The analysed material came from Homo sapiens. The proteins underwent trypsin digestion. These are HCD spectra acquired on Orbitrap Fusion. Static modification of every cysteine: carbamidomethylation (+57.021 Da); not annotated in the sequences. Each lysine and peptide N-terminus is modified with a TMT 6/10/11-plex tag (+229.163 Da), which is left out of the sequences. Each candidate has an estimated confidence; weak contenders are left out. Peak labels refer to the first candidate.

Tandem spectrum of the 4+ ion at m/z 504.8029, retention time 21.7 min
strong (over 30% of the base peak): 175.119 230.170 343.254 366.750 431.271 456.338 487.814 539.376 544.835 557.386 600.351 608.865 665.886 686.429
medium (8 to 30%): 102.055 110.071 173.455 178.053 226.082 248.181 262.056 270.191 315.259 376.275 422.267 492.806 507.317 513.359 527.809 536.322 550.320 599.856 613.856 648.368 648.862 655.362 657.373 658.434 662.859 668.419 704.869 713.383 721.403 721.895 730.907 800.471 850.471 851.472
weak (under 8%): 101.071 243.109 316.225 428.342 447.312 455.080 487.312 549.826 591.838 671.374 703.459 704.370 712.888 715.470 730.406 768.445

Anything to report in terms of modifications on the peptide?
None.

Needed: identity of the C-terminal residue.
Arginine, symbol R.

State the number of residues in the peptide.
Peptide length = 13 residues.

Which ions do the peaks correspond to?
101.071  immonium Q
102.055  immonium E
175.119  y1
230.170  whole tag
243.109  int(NQ)
315.259  a1
316.225  y3^2+
343.254  b1
366.750  y4^2+
422.267  y5-H2O^2+
428.342  a2
431.271  y5^2+
456.338  b2
487.814  y6^2+
536.322  y7-NH3^2+
539.376  b3-H2O
544.835  y7^2+
557.386  b3
599.856  y8-H2O^2+
600.351  y8-NH3^2+
608.865  y8^2+
657.373  y9-NH3^2+
658.434  a4
665.886  y9^2+
668.419  b4-H2O
686.429  b4
715.470  y4-NH3
721.403  y10-H2O^2+
721.895  y10-NH3^2+
730.406  y10^2+
730.907  y10^2+ isotope
800.471  b5

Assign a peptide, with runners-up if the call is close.
LLTENQNLETVKR
Conf.: secure
Alternative assignments: none in contention

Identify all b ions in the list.
b1, b2, b3, b4 and b5.

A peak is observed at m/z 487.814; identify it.
The peak at m/z 487.814 is y6^2+: the last 6 residues (LETVKR), charge 2+.